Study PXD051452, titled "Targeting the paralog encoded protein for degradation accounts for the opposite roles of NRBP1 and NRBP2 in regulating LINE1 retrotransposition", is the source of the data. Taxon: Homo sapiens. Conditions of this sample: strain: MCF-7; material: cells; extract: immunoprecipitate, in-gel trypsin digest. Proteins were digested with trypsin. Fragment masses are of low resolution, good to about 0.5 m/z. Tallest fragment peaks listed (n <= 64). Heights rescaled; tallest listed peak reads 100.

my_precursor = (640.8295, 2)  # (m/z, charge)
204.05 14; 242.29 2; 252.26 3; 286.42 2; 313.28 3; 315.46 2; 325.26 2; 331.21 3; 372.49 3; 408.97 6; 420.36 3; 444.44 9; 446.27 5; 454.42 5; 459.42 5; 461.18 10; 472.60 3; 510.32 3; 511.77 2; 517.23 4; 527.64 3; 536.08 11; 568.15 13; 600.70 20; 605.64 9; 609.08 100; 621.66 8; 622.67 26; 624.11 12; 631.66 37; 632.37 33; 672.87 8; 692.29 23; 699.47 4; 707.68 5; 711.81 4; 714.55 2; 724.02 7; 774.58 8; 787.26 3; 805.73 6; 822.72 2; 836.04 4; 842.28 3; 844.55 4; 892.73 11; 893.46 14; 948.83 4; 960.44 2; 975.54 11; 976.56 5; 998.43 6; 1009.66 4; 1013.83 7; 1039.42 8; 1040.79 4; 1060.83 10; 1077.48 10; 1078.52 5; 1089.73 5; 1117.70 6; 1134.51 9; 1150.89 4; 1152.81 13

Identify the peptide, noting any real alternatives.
{"KLM[Oxidation]SLANSSEGK": "99%"}

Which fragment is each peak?
y2 = 204.05, y4 = 420.36, y7 = 692.29, y10 = 1039.42, y11 = 1152.81, b2 = 242.29, b7 = 774.58, b10 = 1077.48, b11 = 1134.51, parent-H2O^2+ = 631.66, b10 M+1 = 1078.52

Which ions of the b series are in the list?
b2, b7, b10 and b11.